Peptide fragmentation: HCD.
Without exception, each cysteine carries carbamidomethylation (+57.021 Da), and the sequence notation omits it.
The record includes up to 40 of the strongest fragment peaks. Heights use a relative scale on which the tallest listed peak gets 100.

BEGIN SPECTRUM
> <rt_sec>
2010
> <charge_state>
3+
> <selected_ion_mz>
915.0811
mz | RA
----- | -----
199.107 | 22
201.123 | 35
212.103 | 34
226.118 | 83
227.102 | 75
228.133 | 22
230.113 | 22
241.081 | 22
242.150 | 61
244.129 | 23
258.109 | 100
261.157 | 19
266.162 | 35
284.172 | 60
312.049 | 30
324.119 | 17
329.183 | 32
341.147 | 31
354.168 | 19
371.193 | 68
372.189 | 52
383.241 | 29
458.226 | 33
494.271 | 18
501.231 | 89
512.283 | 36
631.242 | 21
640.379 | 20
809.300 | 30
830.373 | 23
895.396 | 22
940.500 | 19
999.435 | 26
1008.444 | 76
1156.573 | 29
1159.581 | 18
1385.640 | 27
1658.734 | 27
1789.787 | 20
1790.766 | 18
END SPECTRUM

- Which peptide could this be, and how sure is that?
  [+43.0058]-SLQELNPEMGTDNDSENWKEVHK (99%)

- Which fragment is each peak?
  284.172 [y2]; 383.241 [y3]; 512.283 [y4]; 640.379 [y5]; 940.500 [y7]; 1156.573 [y9]; 1385.640 [y11]; 1658.734 [y14]; 1789.787 [y15]; 895.396 [y15++]; 1008.444 [y17++]; 244.129 [b2]; 372.189 [b3]; 501.231 [b4]; 266.162 [y2-H2O]; 494.271 [y4-H2O]; 999.435 [y17-H2O++]; 226.118 [b2-H2O]; 199.107 [internal-PE-CO]; 212.103 [internal-NP]; 227.102 [internal-PE]; 228.133 [internal-LN]; 230.113 [internal-QE-CO]; 242.150 [internal-LQ]; 258.109 [internal-QE]; 341.147 [internal-NPE]; 371.193 [internal-LQE]; 631.242 [internal-PEMGTD]

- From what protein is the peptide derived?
  L-lactate dehydrogenase B chain (LDHB, P07195), residues 211 to 233.

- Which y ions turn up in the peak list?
  y2, y3, y4, y5, y7, y9, y11, y14, y15 and y17.